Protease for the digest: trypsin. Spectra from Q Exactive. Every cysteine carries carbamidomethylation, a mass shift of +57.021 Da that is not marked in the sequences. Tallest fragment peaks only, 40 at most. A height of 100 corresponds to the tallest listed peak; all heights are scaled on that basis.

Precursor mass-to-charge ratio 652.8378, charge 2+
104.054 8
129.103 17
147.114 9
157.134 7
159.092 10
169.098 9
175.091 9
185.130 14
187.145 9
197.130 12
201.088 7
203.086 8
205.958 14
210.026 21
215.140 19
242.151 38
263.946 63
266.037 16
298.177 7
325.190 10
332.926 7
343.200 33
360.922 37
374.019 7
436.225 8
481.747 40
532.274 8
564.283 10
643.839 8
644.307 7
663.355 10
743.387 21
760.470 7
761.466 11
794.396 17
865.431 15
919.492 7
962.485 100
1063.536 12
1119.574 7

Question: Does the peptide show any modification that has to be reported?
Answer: No modifications to list.

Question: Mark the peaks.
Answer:
  147.114 y1 +K
  436.225 y4 +SMA
  564.283 y5 +Q
  663.355 y6 +V
  794.396 y7 +M
  865.431 y8 +A
  962.485 y9 +P
  481.747 y9^2
  1063.536 y10 +T
  532.274 y10^2
  242.151 b3 +GAL
  343.200 b4 +T
  129.103 y1-H2O
  325.190 b4-H2O
  643.839 precursor-H2O^2
  157.134 int. AL-CO
  169.098 int. PA
  175.091 int. AM-CO
  185.130 int. AL
  187.145 int. LT-CO
  197.130 int. LT-H2O
  203.086 int. AM
  215.140 int. LT
  104.054 immonium M

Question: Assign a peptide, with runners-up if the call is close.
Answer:
#1 GALTPAMVQSMAK - confident, 99%

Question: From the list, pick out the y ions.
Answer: y1, y4, y5, y6, y7, y8, y9 and y10.

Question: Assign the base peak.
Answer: The peak at m/z 962.485 is assigned to y9, which represents the last 9 residues (PAMVQSMAK), charge 1+.